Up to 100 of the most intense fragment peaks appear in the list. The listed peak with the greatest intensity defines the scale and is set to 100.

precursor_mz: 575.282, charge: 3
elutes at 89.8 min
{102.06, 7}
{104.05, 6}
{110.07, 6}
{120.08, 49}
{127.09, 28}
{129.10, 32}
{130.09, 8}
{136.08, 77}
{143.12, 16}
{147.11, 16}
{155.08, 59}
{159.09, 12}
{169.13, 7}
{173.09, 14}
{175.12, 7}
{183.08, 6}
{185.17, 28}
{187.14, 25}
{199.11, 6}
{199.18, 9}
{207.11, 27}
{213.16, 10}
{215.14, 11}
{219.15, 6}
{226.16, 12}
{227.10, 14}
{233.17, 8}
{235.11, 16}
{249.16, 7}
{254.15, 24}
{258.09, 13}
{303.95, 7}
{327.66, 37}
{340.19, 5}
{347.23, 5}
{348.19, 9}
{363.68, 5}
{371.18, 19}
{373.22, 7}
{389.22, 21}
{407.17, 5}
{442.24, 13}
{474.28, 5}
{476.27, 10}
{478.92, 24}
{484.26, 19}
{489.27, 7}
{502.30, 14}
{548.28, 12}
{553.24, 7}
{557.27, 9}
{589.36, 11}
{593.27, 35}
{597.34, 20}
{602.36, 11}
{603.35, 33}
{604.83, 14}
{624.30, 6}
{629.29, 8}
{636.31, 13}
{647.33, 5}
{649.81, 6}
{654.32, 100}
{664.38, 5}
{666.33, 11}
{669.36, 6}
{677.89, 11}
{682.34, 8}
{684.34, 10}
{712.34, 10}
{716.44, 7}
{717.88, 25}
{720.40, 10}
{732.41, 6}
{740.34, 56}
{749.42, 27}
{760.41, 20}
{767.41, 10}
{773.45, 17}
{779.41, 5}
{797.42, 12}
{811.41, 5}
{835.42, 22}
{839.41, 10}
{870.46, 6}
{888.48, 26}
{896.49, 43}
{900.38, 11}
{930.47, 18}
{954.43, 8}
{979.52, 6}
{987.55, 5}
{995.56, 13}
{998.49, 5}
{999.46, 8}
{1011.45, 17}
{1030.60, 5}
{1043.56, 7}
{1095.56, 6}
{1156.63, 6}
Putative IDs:
#1 YKSYSPYDMLESIK [probable]
Modifications: none
Elemental formula: C79H118N16O25S
Calculated mass: 1722.8175 Da
Intensity explained: 14%
Bond coverage: 7 of 13
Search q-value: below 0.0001
Source protein: Annexin A2 (Anxa2, P07356)
Neutral mass: 1722.824 Da
Order not shown by the fragments: Y1-P6, S12-I13
Peak annotations: 102.06 is imm. E, 104.05 is imm. M, 129.10 is y1-H2O+, 130.09 is y1-NH3+, 136.08 is imm. Y, 147.11 is y1+, 347.23 is y3+, 363.68 is b6++, 476.27 is y4+, 589.36 is y5+, 720.40 is y6+, 835.42 is y7+, 998.49 is y8+

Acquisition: Sample origin: Mus musculus. Recorded for this sample: genotype: wild type; health: healthy. Digestion protease: trypsin. Which instrument and fragmentation? Q Exactive HF-X and HCD.